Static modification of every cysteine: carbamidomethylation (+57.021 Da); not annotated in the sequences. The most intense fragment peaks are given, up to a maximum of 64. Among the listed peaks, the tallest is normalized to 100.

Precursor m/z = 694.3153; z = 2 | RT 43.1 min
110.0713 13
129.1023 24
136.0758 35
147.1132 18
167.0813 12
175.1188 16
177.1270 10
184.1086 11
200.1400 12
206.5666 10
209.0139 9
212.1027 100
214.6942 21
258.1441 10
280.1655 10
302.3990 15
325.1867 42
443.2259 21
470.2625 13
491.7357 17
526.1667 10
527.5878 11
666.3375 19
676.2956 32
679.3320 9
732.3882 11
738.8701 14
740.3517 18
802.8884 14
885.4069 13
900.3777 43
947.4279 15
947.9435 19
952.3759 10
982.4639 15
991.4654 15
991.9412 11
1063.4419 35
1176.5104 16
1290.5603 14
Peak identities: [(129.10, "y1-H2O"), (136.08, "Y immonium"), (147.11, "y1"), (184.11, "a2"), (212.10, "b2"), (258.14, "y2-H2O"), (325.19, "b3"), (740.35, "y6"), (900.38, "y7"), (1063.44, "y8"), (1176.51, "y9"), (1290.56, "y10")]
Putative IDs:
1. PNLYCYSDVEK	near certain
Modified residues: only the fixed ones | Calculated mass: 1386.6126 Da | Backbone bonds with an ion: 6 of 10 | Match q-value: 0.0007 | Source protein: Hemopexin (HPX, P02790) | Protein positions: 431-441 | Protein's organism: Homo sapiens | Precursor neutral mass: 1386.616 Da | Peptide ends: one end was not made by the enzyme | Residues whose order the peaks leave open: Y6-E10

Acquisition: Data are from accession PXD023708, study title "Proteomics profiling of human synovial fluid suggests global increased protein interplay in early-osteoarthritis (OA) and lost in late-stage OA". Sampled organism(s): Homo sapiens. Enzyme: trypsin. The instrument in this experiment was Q Exactive HF-X; ions were fragmented by HCD.